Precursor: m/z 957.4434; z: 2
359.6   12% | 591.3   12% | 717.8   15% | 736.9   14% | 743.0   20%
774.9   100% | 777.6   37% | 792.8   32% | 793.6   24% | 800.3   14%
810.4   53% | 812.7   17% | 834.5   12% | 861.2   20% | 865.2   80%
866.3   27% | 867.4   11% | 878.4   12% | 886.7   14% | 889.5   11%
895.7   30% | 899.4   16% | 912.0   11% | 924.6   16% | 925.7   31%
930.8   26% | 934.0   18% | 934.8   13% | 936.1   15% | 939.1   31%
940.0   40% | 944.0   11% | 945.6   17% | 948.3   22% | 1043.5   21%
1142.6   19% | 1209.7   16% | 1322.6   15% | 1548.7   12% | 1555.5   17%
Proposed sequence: FFAPEEM(ox)NVLETMPSR
Assignment confidence: 50%
Also possible: FFAPEEMNVLETM(ox)PSR - 40%
The site of the modification is ambiguous.
Organism: Ceratopteris richardii | Measured neutral mass: 1912.872 Da
Marked peaks for the leading candidate:
591.3 → y5
1322.6 → y11
1548.7 → y13
774.9 → y13^2
810.4 → y14^2
1555.5 → b13
948.3 → p-H2O^2

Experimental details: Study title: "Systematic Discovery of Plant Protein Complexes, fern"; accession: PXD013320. The sample was taken from Ceratopteris richardii. Sample conditions: run type: fraction series; material: frond extract; extract: native extract, size exclusion chromatography. Digestion: trypsin. The spectra were recorded on Orbitrap Fusion. Expect fragment mass errors of up to 0.5 m/z.